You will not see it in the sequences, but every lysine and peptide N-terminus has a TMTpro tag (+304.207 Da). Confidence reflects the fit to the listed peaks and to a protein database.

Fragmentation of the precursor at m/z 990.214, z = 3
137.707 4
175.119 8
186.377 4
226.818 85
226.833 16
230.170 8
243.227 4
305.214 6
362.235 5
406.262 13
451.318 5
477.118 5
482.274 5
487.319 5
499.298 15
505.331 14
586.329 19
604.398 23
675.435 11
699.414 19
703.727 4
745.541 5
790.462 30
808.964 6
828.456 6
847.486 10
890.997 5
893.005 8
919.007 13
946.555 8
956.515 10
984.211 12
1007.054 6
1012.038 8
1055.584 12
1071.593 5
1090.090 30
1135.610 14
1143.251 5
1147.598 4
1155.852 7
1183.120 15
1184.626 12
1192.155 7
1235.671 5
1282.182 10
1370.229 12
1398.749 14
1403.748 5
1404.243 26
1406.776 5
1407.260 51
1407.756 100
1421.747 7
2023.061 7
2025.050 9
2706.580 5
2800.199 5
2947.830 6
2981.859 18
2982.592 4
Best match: TVVADGVGQ[Deamidated]GYKEVQEISPNLR (prob. 0.95)
Modified residues: deamidation on Q9 | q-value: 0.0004 | Order not fixed by the main ion series: G8-Q9, G10-Y11, P19-L21
Interpreted peaks:
137.707 4 unassigned
175.119 8 y1
186.377 4 unassigned
226.818 85 unassigned
226.833 16 unassigned
230.170 8 unassigned
243.227 4 unassigned
305.214 6 cleaved tag
362.235 5 unassigned
406.262 13 b1
451.318 5 unassigned
477.118 5 unassigned
482.274 5 y4-NH3
487.319 5 b2-H2O
499.298 15 y4
505.331 14 b2
586.329 19 y5
604.398 23 b3
675.435 11 b4
699.414 19 y6
703.727 4 unassigned
745.541 5 unassigned
790.462 30 b5
808.964 6 y11++
828.456 6 y7
847.486 10 b6
890.997 5 unassigned
893.005 8 b12++
919.007 13 y13++
946.555 8 b7
956.515 10 y8
984.211 12 precursor-H2O+++
1007.054 6 b14++
1012.038 8 y15++
1055.584 12 y9
1071.593 5 unassigned
1090.090 30 y17++
1135.610 14 b16++
1143.251 5 unassigned
1147.598 4 y18++
1155.852 7 unassigned
1183.120 15 y19++
1184.626 12 y10
1192.155 7 b17++
1235.671 5 b18++
1282.182 10 y21++
1370.229 12 unassigned
1398.749 14 unassigned
1403.748 5 unassigned
1404.243 26 unassigned
1406.776 5 unassigned
1407.260 51 unassigned
1407.756 100 unassigned
1421.747 7 unassigned
2023.061 7 y15
2025.050 9 unassigned
2706.580 5 unassigned
2800.199 5 unassigned
2947.830 6 unassigned
2981.859 18 unassigned
2982.592 4 unassigned

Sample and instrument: Peptides were produced with trypsin as the protease. Measured on Orbitrap Fusion Lumos.